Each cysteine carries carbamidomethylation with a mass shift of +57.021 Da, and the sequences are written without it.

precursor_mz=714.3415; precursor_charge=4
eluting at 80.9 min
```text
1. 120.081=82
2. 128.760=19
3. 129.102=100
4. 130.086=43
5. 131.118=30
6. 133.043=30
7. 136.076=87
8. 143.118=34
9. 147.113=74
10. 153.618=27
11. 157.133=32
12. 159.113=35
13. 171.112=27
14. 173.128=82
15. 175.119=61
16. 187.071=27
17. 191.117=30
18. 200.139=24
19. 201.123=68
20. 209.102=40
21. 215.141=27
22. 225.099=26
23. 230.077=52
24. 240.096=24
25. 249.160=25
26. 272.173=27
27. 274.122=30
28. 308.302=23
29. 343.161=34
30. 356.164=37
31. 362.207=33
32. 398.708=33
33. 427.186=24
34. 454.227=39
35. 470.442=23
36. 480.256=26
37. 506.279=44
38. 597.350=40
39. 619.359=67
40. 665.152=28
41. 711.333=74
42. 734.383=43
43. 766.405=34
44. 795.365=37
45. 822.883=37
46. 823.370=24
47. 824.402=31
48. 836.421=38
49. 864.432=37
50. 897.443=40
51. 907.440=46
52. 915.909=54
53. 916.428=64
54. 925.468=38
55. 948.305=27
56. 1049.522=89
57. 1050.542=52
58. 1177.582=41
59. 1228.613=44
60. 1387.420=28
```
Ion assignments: 175.119 (y(1)+), 506.279 (y(4)+), 619.359 (y(5)+), 734.383 (y(6)+), 1049.522 (y(9)+), 1177.582 (y(10)+), 822.883 (y(15)++), 915.909 (y(17)++), 274.122 (b(2)+), 711.333 (b(7)+), 356.164 (b(7)++), 824.402 (b(8)+), 925.468 (b(9)+), 907.440 (b(9)-H2O+), 454.227 (b(9)-H2O++), 133.043 (immonium C(cam))
Potential peptides: {"ICATHAGITVGEDGASHQSVEDISLMR": "90%"}
PTMs: only the fixed ones
Calculated monoisotopic mass: 2853.3385 Da
Explained intensity: 30%
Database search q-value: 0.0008
Precursor neutral mass: 2853.337 Da

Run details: Recorded for this sample: organism: Clostridium kluyveri-dominated enrichment culture; material: cell pellet; medium: mineral medium. The enzyme used for digestion was trypsin. These are HCD spectra acquired on Q Exactive.